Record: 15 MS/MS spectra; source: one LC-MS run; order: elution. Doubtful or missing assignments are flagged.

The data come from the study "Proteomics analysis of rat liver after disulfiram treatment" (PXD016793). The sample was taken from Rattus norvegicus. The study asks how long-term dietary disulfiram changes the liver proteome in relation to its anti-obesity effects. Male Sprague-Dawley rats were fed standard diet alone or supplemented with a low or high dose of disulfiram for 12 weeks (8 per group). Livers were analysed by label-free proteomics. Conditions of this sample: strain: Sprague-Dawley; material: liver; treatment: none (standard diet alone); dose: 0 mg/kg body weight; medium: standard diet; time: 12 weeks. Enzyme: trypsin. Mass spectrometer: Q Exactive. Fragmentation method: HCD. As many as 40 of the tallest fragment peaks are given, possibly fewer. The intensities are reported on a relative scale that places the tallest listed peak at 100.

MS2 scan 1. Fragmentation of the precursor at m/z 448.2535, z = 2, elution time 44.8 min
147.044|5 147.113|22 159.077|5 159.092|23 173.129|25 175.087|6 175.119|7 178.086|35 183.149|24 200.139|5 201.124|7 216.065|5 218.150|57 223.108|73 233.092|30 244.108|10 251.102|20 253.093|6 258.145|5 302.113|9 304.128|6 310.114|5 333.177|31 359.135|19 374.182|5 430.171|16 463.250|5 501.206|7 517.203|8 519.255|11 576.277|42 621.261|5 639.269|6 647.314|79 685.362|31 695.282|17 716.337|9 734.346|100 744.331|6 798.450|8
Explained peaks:
y(1)+: 175.119
y(6)+: 685.362
y(7)+: 798.450
a(2)+: 183.149
Best hit: PIGPQEVR
Estimated confidence: 65%

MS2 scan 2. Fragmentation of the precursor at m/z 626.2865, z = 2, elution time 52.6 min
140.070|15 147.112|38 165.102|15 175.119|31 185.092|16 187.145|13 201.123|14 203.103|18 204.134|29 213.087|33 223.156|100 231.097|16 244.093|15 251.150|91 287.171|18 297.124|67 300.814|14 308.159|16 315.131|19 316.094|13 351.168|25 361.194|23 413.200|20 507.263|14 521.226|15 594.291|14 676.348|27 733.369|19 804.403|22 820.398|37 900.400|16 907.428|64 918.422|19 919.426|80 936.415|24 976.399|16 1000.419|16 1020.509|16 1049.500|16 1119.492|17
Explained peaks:
y(1)+: 147.112
y(2)+: 204.134
y(3)+: 351.168
y(8)+: 1000.419
b(2)+: 251.150
b(4)+: 507.263
b(7)+: 900.400
y(3)-CH4SO+: 287.171
y(8)-CH4SO+: 936.415
y(9)-CH4SO+: 1049.500
b(3)-H2O+: 361.194
a(2)+: 223.156
Best hit: HLQQMFDM[Oxidation]GK as its M+1 isotope
Estimated confidence: 99%

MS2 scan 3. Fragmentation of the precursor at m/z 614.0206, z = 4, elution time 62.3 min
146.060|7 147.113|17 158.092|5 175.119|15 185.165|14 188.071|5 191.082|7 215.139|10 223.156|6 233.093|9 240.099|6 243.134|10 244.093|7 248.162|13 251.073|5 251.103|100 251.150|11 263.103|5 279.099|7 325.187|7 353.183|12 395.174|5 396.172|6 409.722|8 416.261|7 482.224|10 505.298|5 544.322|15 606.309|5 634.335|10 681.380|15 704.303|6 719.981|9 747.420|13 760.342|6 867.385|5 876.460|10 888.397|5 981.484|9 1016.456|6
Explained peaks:
y(1)+: 175.119
y(3)+: 416.261
y(4)+: 544.322
y(5)+: 681.380
y(6)++: 409.722
y(12)++: 760.342
b(2)+: 279.099
y(1)-NH3+: 158.092
a(2)+: 251.103
int HL-CO: 223.156
int QD: 244.093
int HL: 251.150
int DF: 263.103
Best hit: DYQDFQHLDN[Deamidated]ENDHHQLQR
Estimated confidence: 35%
Not ruled out: DYQDFQHLDNEN[Deamidated]DHHQLQR (prob. 35%); DYQDFQHLDNENDHHQLQR as its M+1 isotope (prob. 10%)

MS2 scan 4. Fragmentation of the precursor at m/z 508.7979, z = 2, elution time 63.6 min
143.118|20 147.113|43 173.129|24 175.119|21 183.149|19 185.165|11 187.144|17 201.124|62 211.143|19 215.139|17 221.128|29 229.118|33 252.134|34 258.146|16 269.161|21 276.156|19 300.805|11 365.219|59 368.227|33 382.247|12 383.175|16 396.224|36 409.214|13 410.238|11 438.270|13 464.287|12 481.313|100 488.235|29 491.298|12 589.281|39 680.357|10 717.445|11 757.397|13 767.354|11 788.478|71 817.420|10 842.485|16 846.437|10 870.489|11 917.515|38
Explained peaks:
y(1)+: 147.113
y(6)+: 717.445
y(7)+: 788.478
y(8)+: 917.515
b(2)+: 229.118
b(7)+: 757.397
b(8)+: 870.489
a(2)+: 201.124
a(8)+: 842.485
Best hit: VEAGRPFIK
Estimated confidence: 99%
Termini: one end was not made by the enzyme

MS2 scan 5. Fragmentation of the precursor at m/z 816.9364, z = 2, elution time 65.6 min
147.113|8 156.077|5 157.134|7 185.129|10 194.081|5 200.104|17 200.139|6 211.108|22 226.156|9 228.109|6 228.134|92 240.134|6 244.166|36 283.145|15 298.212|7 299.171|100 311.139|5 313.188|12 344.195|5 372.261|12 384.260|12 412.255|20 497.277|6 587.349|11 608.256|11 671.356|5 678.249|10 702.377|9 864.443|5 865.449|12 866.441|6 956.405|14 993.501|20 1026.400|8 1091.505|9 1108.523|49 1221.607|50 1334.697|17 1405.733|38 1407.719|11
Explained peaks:
y(1)+: 147.113
y(2)+: 244.166
y(3)+: 372.261
y(5)+: 587.349
y(6)+: 702.377
y(7)+: 865.449
y(8)+: 993.501
y(9)+: 1108.523
y(10)+: 1221.607
y(11)+: 1334.697
y(12)+: 1405.733
b(2)+: 228.134
b(3)+: 299.171
b(4)+: 412.255
y(2)-H2O+: 226.156
y(9)-NH3+: 1091.505
b(2)-NH3+: 211.108
a(2)+: 200.139
a(4)+: 384.260
int AL-CO: 157.134
int AL: 185.129
int QA: 200.104
int ALL: 298.212
int QAL: 313.188
int SQK: 344.195
Best hit: VQALLDQYN[Deamidated]SQKPK
Estimated confidence: 95%

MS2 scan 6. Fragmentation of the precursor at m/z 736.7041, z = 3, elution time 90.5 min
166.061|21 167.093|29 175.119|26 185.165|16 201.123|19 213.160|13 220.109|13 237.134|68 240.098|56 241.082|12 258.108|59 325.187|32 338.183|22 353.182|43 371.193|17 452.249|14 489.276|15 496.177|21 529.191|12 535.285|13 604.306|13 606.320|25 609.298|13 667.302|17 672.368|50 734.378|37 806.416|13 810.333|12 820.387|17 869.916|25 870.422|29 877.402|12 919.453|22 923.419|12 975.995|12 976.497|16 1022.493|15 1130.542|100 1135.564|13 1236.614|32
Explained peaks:
y(1)+: 175.119
y(4)+: 489.276
y(5)+: 604.306
y(8)+: 877.402
y(11)+: 1130.542
y(15)++: 820.387
y(16)++: 869.916
y(17)++: 919.453
y(18)++: 975.995
b(2)+: 258.108
b(3)+: 371.193
b(2)-H2O+: 240.098
b(2)-NH3+: 241.082
b(3)-H2O+: 353.182
b(4)-H2O+: 452.249
int IV-CO: 185.165
int LS: 201.123
int IV: 213.160
y(16)++ isotope: 870.422
y(18)++ isotope: 976.497
Best hit: EQIVVDLSH[Carbamidomethyl]PGVSADDQVSR
Estimated confidence: 35%

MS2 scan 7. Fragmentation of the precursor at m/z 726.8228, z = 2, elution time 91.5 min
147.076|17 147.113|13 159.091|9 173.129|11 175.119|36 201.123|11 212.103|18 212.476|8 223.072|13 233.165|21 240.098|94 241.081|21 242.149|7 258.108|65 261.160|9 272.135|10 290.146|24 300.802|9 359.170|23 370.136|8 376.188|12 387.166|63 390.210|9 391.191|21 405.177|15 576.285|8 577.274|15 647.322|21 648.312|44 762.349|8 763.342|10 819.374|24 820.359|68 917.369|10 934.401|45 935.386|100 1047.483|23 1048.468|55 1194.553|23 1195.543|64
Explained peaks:
y(1)+: 175.119
y(2)+: 290.146
y(3)+: 391.191
y(4)+: 577.274
y(5)+: 648.312
y(6)+: 763.342
y(7)+: 820.359
y(8)+: 935.386
y(9)+: 1048.468
y(10)+: 1195.543
b(2)+: 258.108
b(3)+: 405.177
y(2)-H2O+: 272.135
y(8)-H2O+: 917.369
b(2)-H2O+: 240.098
b(2)-NH3+: 241.081
b(3)-H2O+: 387.166
int FL-CO: 233.165
int FL: 261.160
int AWT: 359.170
int FLD: 376.188
W immonium: 159.091
Best hit: EQFLDGDAWTN[Deamidated]R
Estimated confidence: 98%

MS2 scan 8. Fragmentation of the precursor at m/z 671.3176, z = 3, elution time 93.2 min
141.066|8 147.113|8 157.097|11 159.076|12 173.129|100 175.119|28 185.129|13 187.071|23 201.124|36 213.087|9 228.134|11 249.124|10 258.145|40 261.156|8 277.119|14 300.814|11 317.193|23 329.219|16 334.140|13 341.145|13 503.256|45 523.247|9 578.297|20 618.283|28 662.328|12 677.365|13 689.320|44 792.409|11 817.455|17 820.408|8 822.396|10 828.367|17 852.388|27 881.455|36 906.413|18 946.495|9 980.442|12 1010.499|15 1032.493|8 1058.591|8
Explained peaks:
y(1)+: 175.119
y(3)+: 317.193
y(5)+: 503.256
y(6)+: 618.283
y(7)+: 689.320
y(8)+: 852.388
y(9)+: 980.442
y(16)++: 828.367
y(18)++: 906.413
b(2)+: 201.124
b(3)+: 258.145
b(11)+: 1032.493
a(2)+: 173.129
int GV: 157.097
int EG-CO: 159.076
int EG: 187.071
int GVA: 228.134
Best hit: SLGVAAEGIPDQYADGEAAR + a sodium ion in place of a proton (+21.982 Da) (site open)
Estimated confidence: 90%

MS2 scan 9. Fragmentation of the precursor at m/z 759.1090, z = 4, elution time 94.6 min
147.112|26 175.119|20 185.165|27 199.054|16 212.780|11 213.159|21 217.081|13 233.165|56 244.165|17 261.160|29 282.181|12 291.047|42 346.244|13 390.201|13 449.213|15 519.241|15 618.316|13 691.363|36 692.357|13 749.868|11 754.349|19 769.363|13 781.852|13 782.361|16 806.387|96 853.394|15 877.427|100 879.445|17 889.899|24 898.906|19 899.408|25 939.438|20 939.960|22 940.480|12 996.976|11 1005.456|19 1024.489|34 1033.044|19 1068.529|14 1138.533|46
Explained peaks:
y(1)+: 147.112
y(3)+: 346.244
y(6)+: 691.363
y(7)+: 806.387
y(8)+: 877.427
y(9)+: 1024.489
b(2)+: 261.160
b(3)+: 390.201
b(4)+: 519.241
b(5)+: 618.316
b(9)+: 1138.533
b(13)++: 781.852
b(15)++: 898.906
b(17)++: 1005.456
b(15)-H2O++: 889.899
b(16)-H2O++: 939.438
a(2)+: 233.165
int SE: 217.081
b(15)++ isotope: 899.408
Best hit: FLEEVKN[Deamidated]NYHSEAFSVNFADSEEAKK
Estimated confidence: 45%
Not ruled out: FLEEVKNN[Deamidated]YHSEAFSVNFADSEEAKK (prob. 45%)
The peaks do not settle the modification site.

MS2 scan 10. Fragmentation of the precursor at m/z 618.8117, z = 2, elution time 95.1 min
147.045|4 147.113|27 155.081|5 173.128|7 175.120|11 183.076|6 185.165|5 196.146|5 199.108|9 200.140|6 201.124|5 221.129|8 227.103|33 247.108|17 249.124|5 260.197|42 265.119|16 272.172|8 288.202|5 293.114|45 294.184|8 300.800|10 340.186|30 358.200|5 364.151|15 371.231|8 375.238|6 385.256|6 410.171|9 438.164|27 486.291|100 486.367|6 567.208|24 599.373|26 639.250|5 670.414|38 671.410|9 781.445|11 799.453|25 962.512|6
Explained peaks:
y(1)+: 147.113
y(2)+: 260.197
y(4)+: 486.291
y(5)+: 599.373
y(6)+: 670.414
y(7)+: 799.453
y(8)+: 962.512
b(3)+: 438.164
b(4)+: 567.208
y(3)-H2O+: 371.231
y(7)-H2O+: 781.445
a(2)+: 247.108
a(3)+: 410.171
int PE-CO: 199.108
int PE: 227.103
int YE-CO: 265.119
int YE: 293.114
int LPE: 340.186
int YEA: 364.151
Best hit: [Glu->pyro-Glu]-EYYEALPELK
Estimated confidence: 75%

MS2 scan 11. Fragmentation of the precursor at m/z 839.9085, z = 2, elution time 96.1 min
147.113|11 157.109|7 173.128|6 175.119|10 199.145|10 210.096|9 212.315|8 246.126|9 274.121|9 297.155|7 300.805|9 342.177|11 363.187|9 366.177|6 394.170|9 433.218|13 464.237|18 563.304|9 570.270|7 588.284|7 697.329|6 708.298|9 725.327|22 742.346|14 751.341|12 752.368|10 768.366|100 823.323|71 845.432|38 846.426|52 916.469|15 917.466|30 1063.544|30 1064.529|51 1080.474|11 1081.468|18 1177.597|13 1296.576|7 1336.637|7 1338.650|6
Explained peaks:
y(1)+: 147.113
y(3)+: 363.187
y(4)+: 464.237
y(5)+: 563.304
y(8)+: 846.426
y(9)+: 917.466
y(10)+: 1064.529
y(11)+: 1177.597
b(4)+: 342.177
Best hit: LGGNC[Carbamidomethyl]IFAPAN[Deamidated]VTSEK
Estimated confidence: 80%

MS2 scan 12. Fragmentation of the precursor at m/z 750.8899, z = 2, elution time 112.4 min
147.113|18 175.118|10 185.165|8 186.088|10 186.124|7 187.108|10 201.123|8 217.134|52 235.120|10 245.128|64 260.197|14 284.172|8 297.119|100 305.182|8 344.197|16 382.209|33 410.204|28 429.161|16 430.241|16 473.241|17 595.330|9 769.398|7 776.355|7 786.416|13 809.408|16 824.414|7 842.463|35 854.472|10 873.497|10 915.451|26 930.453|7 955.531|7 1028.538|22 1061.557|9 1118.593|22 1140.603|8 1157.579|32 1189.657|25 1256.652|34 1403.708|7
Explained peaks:
y(1)+: 175.118
y(4)+: 430.241
y(7)+: 786.416
y(8)+: 915.451
y(9)+: 1028.538
y(10)+: 1157.579
y(11)+: 1256.652
y(12)+: 1403.708
b(2)+: 245.128
b(3)+: 344.197
b(4)+: 473.241
a(2)+: 217.134
Best hit: PFVELET[Formyl]NLPASR
Estimated confidence: 70%
Not ruled out: PFVELETNLPAS[Formyl]R (prob. 10%)
The peaks do not settle the modification site.

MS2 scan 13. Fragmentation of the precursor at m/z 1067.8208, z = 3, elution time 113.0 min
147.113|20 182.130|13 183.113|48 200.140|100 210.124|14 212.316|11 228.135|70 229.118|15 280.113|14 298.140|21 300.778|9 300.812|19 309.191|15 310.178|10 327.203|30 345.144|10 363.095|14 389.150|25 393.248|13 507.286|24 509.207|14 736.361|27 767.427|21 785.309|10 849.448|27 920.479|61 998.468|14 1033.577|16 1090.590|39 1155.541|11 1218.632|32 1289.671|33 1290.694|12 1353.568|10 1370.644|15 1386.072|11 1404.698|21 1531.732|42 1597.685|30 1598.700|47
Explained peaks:
y(1)+: 147.113
y(3)+: 393.248
y(4)+: 507.286
y(6)+: 736.361
y(7)+: 849.448
y(8)+: 920.479
y(9)+: 1033.577
y(10)+: 1090.590
y(12)+: 1218.632
y(13)+: 1289.671
y(14)+: 1404.698
b(2)+: 228.135
b(3)+: 327.203
b(2)-H2O+: 210.124
b(3)-H2O+: 309.191
b(3)-NH3+: 310.178
a(2)+: 200.140
int SC[Carbamidomethyl]D: 363.095
Best hit: QVVSC[Carbamidomethyl]DFNSNSHSSTFDAGAGIALNDNFVK
Estimated confidence: 90%
Termini: one end was not made by the enzyme

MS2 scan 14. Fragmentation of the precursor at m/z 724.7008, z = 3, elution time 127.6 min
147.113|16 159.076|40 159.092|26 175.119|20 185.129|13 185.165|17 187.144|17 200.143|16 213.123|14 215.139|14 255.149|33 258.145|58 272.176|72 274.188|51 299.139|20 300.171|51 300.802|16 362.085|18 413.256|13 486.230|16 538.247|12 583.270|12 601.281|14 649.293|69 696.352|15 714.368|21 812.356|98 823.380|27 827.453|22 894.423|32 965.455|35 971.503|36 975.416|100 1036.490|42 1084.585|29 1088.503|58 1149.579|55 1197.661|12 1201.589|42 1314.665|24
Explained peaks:
y(1)+: 175.119
y(2)+: 274.188
y(4)+: 486.230
y(5)+: 649.293
y(6)+: 812.356
y(7)+: 975.416
y(8)+: 1088.503
y(9)+: 1201.589
y(10)+: 1314.665
b(2)+: 159.076
b(3)+: 258.145
b(9)+: 971.503
b(10)+: 1084.585
b(11)+: 1197.661
Best hit: SAVLEDDKLLLYYYD[Dehydrated]DVR
Estimated confidence: 45%
Not ruled out: SAVLEDDKLLLYYYDD[Dehydrated]VR (prob. 45%)
The peaks do not settle the modification site.

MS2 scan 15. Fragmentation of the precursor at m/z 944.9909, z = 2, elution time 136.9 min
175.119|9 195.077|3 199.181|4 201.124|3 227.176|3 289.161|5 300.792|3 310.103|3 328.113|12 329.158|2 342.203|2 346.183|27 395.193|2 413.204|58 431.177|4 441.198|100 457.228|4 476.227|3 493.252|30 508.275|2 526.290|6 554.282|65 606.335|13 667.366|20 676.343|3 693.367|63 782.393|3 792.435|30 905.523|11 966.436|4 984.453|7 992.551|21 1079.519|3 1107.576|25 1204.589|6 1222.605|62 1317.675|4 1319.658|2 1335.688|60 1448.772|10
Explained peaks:
y(1)+: 175.119
y(2)+: 289.161
y(3)+: 346.183
y(4)+: 493.252
y(5)+: 606.335
y(6)+: 693.367
y(7)+: 792.435
y(8)+: 905.523
y(9)+: 992.551
y(10)+: 1107.576
y(11)+: 1222.605
y(12)+: 1335.688
y(13)+: 1448.772
b(3)+: 328.113
b(4)+: 441.198
b(5)+: 554.282
b(6)+: 667.366
b(7)+: 782.393
b(9)+: 984.453
y(3)-NH3+: 329.158
y(4)-NH3+: 476.227
y(6)-NH3+: 676.343
y(11)-H2O+: 1204.589
y(12)-H2O+: 1317.675
b(2)-H2O+: 195.077
b(3)-H2O+: 310.103
b(9)-H2O+: 966.436
b(10)-H2O+: 1079.519
a(4)+: 413.204
a(5)+: 526.290
int LL-CO: 199.181
int SL: 201.124
int LL: 227.176
int DLL: 342.203
int LDDS: 431.177
int LLDD: 457.228
Best hit: [Glu->pyro-Glu]-ETDLLLDDSLVSLFGNR
Estimated confidence: 75%